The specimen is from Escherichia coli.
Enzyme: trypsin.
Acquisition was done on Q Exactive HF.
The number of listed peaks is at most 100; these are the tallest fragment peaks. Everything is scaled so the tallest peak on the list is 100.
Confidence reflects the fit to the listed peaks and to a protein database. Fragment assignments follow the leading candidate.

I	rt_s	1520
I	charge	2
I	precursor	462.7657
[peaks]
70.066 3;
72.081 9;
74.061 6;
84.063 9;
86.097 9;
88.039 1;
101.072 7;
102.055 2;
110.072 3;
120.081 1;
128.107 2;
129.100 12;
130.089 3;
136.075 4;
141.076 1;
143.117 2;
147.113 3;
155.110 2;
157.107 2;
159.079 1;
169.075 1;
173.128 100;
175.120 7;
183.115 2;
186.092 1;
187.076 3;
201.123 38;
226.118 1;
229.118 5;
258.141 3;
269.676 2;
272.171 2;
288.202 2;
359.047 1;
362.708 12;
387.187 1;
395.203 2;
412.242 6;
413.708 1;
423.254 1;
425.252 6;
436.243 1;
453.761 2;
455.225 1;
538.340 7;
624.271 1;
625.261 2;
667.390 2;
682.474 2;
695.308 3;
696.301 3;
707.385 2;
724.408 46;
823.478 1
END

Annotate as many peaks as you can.
72.081 is V immonium; 74.061 is a1; 86.097 is L/I immonium; 102.055 is E immonium; 110.072 is H immonium; 157.107 is y1-H2O; 173.128 is a2; 175.120 is y1; 183.115 is b2-H2O; 201.123 is b2; 258.141 is b3; 269.676 is y4++; 288.202 is y2; 362.708 is y6++; 387.187 is b4; 412.242 is y7++; 453.761 is precursor-H2O++; 538.340 is y4; 667.390 is y5; 707.385 is y6-NH3; 724.408 is y6; 823.478 is y7

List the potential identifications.
TVGELHLR
How sure: very high
Other possibilities: none

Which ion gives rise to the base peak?
Assignment for m/z 173.128: a2, i.e. the first 2 residues (TV), charge 1+, minus CO.

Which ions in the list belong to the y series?
y1, y2, y4, y5, y6 and y7.